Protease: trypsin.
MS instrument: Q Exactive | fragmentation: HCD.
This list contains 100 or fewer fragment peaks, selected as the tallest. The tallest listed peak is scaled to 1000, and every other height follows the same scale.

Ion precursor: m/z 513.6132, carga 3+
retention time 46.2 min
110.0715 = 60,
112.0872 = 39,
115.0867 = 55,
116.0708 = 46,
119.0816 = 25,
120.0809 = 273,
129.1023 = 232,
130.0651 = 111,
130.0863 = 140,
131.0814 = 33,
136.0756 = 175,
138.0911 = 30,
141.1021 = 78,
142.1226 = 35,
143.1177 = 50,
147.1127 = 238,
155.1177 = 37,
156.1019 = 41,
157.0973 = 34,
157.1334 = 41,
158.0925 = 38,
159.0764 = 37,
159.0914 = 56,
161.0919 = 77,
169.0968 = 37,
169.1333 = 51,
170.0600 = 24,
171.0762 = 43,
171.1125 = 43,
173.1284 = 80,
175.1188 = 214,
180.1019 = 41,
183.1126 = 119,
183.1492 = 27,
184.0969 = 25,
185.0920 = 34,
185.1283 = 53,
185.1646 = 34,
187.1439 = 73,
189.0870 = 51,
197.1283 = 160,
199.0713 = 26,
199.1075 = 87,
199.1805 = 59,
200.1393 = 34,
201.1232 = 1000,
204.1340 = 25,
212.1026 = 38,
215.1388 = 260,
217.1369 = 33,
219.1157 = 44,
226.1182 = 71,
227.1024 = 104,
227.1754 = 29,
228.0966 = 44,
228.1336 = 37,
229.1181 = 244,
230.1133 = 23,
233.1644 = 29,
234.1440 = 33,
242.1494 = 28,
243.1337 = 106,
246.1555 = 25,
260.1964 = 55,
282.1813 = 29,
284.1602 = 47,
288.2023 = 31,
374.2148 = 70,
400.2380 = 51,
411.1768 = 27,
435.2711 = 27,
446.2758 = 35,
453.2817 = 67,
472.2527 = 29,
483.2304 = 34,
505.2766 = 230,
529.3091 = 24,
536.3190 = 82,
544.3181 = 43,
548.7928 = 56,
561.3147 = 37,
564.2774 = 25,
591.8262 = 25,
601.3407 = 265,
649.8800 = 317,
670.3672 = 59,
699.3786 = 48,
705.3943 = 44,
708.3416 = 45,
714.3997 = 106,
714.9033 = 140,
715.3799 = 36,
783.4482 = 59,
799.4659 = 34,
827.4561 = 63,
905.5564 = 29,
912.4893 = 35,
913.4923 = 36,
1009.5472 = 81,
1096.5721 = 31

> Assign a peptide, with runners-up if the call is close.
1. DLLTSPELSHWLK | 99%

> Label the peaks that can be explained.
immonium H = 110.0715 | y1-H2O = 129.1023 | y1-NH3 = 130.0863 | y1 = 147.1127 | immonium W = 159.0914 | a2 = 201.1232 | b2 = 229.1181 | y2 = 260.1964 | internal SHW = 411.1768 | y3 = 446.2758 | y8++ = 505.2766 | y9++ = 548.7928 | internal PELSH = 564.2774 | y5 = 670.3672 | y6 = 783.4482 | y7 = 912.4893 | y7 isotope = 913.4923 | y8 = 1009.5472 | y9 = 1096.5721

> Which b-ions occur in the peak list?
b2.

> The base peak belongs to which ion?
The ion observed at m/z 201.1232 is a2. It represents the first 2 residues (DL), charge 1+, minus CO.